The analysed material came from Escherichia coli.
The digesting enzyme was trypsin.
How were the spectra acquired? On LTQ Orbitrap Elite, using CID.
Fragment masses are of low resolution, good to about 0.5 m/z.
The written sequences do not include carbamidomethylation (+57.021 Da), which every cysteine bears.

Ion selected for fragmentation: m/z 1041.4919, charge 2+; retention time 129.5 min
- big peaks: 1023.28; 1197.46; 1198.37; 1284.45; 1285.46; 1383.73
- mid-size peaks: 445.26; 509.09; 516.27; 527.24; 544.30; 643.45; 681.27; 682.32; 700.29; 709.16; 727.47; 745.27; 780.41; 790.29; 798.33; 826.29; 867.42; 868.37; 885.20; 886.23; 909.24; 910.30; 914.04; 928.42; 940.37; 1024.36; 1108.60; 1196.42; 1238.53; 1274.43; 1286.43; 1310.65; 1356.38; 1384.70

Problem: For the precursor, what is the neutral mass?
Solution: Taking the proton mass 1.00728 off the m/z and then multiplying by 2 gives 2080.969 Da.

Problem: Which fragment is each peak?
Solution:
  544.30 y5
  643.45 y6
  790.29 y7
  1197.46 y10
  1284.45 y11
  1383.73 y12
  798.33 b7
  885.20 b8
  509.09 b4-H2O
  681.27 b6-H2O
  780.41 b7-H2O
  867.42 b8-H2O
  1274.43 b11-H2O
  527.24 b4 or y5-NH3
  886.23 b8 isotope
  1198.37 y10 isotope
  1285.46 y11 isotope
  1384.70 y12 isotope

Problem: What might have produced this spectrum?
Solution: TYM[Oxidation]DTAVSPFYFVSNAPR
Match confidence: 0.99